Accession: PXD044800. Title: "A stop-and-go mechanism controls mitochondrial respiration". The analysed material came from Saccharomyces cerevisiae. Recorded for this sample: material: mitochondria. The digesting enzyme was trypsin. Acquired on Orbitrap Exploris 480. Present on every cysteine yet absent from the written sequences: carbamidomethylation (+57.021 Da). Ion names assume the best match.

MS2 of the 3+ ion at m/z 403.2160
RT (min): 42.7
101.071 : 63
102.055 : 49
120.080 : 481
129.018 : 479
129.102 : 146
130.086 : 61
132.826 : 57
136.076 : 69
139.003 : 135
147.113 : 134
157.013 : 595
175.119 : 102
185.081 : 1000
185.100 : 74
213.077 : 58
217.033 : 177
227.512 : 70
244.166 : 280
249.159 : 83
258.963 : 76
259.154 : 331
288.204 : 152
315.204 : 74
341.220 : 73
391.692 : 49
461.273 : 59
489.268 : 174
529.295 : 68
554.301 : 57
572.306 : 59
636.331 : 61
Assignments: 147.113 y1, 244.166 y2, 489.268 y5, 636.331 y6, 315.204 b3, 572.306 b5, 129.102 y1-H2O, 130.086 y1-NH3, 554.301 b5-H2O, 101.071 imm Q, 102.055 imm E, 120.080 imm F
Ranked matches: {"KSVEQFSSAPK": 0.99}
Elemental formula: C53H86N14O18
Monoisotopic mass: 1206.6245 Da
Precursor error: +1.4 ppm
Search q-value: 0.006
Source protein: Iron-sulfur clusters transporter ATM1, mitochondrial (ATM1, P40416)
Taxon: Saccharomyces cerevisiae
Stretches of unproven order: K1-V3, E4-Q5, S7-A9